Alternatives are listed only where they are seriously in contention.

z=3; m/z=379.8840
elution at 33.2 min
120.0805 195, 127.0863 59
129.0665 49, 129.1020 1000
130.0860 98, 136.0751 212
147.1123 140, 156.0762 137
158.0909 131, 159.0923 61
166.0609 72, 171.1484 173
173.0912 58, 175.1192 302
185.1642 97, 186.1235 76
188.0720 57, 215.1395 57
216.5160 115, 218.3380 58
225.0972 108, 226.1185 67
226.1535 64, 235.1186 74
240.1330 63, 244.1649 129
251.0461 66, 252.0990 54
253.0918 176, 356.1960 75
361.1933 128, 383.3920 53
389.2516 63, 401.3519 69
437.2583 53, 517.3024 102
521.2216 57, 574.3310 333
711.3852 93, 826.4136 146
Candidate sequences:
1. VVIDHGQTLR, very strong
Mods: none
Molecular formula: C49H84N16O15
Precursor mass error: -0.0 ppm
Share of listed intensity explained: 29%
Cleavages seen: 6 of 9
Observed mass: 1136.630 Da
Order not shown by the fragments: V1-I3, T8-L9
Annotation: 175.1192 (y1+); 389.2516 (y3+); 517.3024 (y4+); 574.3310 (y5+); 711.3852 (y6+); 356.1960 (y6++); 826.4136 (y7+); 158.0909 (y1-NH3+); 186.1235 (y3-H2O++); 171.1484 (a2+)

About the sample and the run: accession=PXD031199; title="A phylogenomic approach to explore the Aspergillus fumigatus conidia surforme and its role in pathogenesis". Sample details: material: conidial surface peptides (trypsin shaving); medium: potato dextrose agar. Digestion was done with trypsin. The instrument was Q Exactive HF.